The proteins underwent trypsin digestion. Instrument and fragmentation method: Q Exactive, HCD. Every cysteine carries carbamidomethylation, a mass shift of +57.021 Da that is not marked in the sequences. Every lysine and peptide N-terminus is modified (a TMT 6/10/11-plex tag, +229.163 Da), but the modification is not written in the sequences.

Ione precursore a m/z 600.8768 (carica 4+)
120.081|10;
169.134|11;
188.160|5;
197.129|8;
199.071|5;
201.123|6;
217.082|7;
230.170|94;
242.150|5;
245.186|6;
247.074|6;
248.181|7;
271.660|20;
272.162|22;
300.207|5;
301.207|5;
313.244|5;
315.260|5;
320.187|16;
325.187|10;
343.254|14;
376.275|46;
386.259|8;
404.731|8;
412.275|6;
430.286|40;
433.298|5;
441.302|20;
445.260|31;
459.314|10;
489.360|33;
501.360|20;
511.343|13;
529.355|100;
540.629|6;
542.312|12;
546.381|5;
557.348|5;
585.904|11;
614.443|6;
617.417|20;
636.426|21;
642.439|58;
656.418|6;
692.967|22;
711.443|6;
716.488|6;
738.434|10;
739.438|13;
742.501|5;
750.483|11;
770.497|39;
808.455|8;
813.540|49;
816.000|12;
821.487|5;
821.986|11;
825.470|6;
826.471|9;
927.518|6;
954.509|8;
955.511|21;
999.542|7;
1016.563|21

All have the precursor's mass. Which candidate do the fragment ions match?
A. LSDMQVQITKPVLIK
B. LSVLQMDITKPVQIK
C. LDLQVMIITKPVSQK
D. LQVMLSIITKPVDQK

Option: B; peptide: LSVLQMDITKPVQIK. b and y ion matches: 5 for A, 17 for B, 2 for C and 3 for D.

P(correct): 99%
Peak assignments: y1 376.275, y2 489.360, y2^2 245.186, y3 617.417, y4 716.488, y5 813.540, y6^2 585.904, y7^2 636.426, y8^2 692.967, y9^2 750.483, y10^2 816.000, b1 343.254, b2 430.286, b3 529.355, b4 642.439, b5 770.497, b7 1016.563, b2-H2O 412.275, b3-H2O 511.343, b7-NH3 999.542, a1 315.260, a3 501.360, a4 614.443, a5 742.501, internal PV-CO 169.134, internal PV 197.129, internal LQ 242.150, internal MD 247.074, internal PVQ 325.187, internal TK-H2O 441.302, internal TK 459.314, whole tag 230.170